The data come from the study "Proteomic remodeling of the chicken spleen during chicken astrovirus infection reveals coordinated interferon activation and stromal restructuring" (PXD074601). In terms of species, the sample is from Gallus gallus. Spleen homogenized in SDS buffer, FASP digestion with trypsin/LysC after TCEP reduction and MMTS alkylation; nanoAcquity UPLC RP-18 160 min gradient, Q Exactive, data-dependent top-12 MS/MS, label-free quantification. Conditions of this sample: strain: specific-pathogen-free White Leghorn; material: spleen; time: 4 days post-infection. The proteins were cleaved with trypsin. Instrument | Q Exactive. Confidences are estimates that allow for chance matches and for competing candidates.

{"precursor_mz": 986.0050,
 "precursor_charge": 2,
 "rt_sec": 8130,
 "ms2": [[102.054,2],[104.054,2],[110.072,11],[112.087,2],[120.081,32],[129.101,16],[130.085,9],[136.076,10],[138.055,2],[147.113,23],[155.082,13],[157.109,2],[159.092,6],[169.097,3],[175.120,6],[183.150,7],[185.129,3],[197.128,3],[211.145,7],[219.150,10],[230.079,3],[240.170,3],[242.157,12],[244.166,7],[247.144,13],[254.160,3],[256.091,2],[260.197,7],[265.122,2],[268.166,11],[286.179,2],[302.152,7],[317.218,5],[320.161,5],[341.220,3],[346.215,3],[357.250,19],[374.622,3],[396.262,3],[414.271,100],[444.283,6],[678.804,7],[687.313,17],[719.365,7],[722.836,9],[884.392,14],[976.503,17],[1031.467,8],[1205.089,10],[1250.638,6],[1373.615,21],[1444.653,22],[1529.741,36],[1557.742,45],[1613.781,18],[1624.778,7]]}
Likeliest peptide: RPPSEMADFLNDAIPGLK
Chance of being right: 0.99
Chemical formula: C87H139N23O27S
Theoretical neutral mass: 1969.9931 Da
Precursor mass error: +1.2 ppm
Matched intensity: 68%
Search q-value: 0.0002
Neutral mass: 1969.995 Da
Order not shown by the fragments: R1-P2, P3-D8, L10-D12
Fragment matches:
414.271  y4
1557.742  b14
1529.741  a14
120.081  imm(F)
147.113  y1
1444.653  b13
1373.615  b12
687.313  b12 2+
129.101  y1-H2O
884.392  b8
155.082  int PG
268.166  int IPG
722.836  b13 2+
130.085  y1-NH3
1031.467  b9
183.150  int IP-CO
678.804  b12-NH3 2+
260.197  y2
211.145  int IP
317.218  y3
396.262  y4-H2O
185.129  int AI
254.160  b2
230.079  int ND
104.054  imm(M)
112.087  imm(R-NH3)
102.054  imm(E)